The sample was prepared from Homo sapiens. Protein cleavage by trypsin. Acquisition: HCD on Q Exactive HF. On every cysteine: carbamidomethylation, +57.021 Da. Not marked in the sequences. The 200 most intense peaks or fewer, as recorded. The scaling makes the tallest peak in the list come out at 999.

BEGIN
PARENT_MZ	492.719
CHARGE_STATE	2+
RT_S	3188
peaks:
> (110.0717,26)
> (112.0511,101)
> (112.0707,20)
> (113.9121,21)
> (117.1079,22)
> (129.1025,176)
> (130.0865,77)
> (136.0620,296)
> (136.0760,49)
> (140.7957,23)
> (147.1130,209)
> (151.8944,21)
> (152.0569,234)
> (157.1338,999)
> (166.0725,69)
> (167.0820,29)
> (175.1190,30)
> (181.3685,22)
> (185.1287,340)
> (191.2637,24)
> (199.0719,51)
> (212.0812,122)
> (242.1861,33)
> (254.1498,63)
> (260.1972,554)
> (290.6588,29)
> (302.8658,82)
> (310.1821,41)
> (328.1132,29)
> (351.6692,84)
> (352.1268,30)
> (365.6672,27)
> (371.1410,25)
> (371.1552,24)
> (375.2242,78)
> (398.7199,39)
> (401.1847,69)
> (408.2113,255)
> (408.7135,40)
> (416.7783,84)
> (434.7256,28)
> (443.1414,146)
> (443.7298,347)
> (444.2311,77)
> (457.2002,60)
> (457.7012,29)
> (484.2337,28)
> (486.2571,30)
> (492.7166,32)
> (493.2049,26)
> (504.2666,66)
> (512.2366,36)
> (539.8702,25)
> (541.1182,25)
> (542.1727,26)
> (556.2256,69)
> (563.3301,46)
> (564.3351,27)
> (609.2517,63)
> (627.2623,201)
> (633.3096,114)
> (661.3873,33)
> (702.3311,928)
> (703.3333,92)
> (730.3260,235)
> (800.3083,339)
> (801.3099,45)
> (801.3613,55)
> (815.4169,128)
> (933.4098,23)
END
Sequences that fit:
1. ALS(ph)EEDLK	99%
PTMs: phosphorylation on S3 | Backbone bonds with an ion: 7 of 7 | Organism: Homo sapiens | Precursor neutral mass: 983.423 Da
What each peak is: 147.1130 = y1; 260.1972 = y2; 375.2242 = y3; 504.2666 = y4; 633.3096 = y5; 800.3083 = y6; 457.2002 = y7^2; 185.1287 = b2; 352.1268 = b3; 129.1025 = y1-H2O; 130.0865 = y1-NH3; 242.1861 = y2-H2O; 486.2571 = y4-H2O; 702.3311 = y6-H3PO4; 351.6692 = y6-H3PO4^2; 815.4169 = y7-H3PO4; 408.2113 = y7-H3PO4^2; 254.1498 = b3-H3PO4; 512.2366 = b5-H3PO4; 627.2623 = b6-H3PO4; 157.1338 = a2; 443.7298 = precursor-H3PO4^2; 492.7166 = precursor^2; 541.1182 = int. S(ph)EED; 408.7135 = y7-H3PO4^2 iso1; 444.2311 = precursor-H3PO4^2 iso1; 457.7012 = y7^2 iso1; 703.3333 = y6-H3PO4 iso1; 801.3099 = y6 iso1